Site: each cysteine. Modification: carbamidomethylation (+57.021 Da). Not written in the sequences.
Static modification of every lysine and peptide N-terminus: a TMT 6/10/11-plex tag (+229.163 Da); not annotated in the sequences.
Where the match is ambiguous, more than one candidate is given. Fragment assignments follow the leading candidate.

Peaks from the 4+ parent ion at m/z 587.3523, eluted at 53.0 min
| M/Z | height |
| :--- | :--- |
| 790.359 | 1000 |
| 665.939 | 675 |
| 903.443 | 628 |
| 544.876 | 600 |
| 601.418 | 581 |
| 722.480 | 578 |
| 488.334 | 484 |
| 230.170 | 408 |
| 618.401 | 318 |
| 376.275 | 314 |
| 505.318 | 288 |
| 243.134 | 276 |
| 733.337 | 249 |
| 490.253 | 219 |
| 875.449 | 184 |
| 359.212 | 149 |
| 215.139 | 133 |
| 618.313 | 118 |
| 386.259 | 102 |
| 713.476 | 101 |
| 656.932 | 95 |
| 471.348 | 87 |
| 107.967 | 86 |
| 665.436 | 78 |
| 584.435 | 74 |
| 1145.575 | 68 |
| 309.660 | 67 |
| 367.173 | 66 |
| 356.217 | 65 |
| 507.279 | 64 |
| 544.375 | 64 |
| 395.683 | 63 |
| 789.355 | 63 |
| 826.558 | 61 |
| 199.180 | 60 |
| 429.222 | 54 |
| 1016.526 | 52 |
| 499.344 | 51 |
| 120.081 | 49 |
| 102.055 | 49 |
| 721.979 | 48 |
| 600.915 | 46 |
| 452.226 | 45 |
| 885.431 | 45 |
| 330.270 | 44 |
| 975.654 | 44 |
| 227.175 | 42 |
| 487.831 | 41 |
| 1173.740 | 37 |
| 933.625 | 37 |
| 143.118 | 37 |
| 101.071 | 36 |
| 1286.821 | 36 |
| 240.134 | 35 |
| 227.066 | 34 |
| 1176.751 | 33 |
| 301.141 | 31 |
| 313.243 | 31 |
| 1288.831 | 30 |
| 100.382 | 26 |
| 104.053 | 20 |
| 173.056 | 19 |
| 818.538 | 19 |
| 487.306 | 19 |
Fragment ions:
376.275	y1
505.318	y2
618.401	y3
975.654	y4
488.334	y4^2
544.876	y5^2
601.418	y6^2
665.939	y7^2
722.480	y8^2
359.212	b1
490.253	b2
618.313	b3
733.337	b4
790.359	b5
903.443	b6
1016.526	b7
1145.575	b8
487.306	y2-H2O
656.932	y7-H2O^2
713.476	y8-H2O^2
885.431	b6-H2O
875.449	a6
173.056	internal DG
199.180	internal IL-CO
215.139	internal LE-CO
227.175	internal IL
243.134	internal LE
356.217	internal ILE
471.348	internal IK
584.435	internal LIK
101.071	Imm-Q
102.055	Imm-E
104.053	Imm-M
230.170	intact tag
Ranked matches:
#1 EMQDGILELIKIEK [confident, 99%]
PTMs: only the fixed ones; Monoisotopic mass: 2345.3849 Da; Explained intensity: 85%; Order not shown by the fragments: none

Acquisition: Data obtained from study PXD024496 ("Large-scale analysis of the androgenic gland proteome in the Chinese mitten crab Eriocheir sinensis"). Sample from Eriocheir sinensis. Recorded for this sample: material: androgenic gland. The peptides come from proteins digested with trypsin. The measurements used Q Exactive HF as the mass spectrometer and HCD for fragmentation.